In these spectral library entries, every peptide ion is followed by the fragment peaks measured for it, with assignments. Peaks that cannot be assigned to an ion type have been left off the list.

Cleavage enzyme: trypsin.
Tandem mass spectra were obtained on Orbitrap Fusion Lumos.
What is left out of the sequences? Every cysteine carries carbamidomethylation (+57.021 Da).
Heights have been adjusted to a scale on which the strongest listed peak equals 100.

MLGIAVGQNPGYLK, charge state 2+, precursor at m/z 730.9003
1216.670[28] y12
1046.562[54] y10
975.526[50] y9
876.457[76] y8
819.431[5] y7
802.407[7] y7-NH3
691.377[24] y6
674.352[6] y6-NH3
577.335[100] y5
486.272[5] b5
431.228[7] int. PGYL
423.259[4] y3
415.237[4] b4
387.242[13] a4
355.232[5] int. LGIA
341.219[18] int. GIAV
318.145[15] int. PGY
302.154[56] b3
284.196[7] int. LGI
260.197[9] y2
245.132[30] b2
242.150[20] int. GIA
228.134[4] int. AVG
217.137[53] a2
212.103[4] int. NP
155.081[6] int. PG
147.113[10] y1
136.075[10] imm(Y)
129.102[10] y1-H2O
Estimated probability: 99%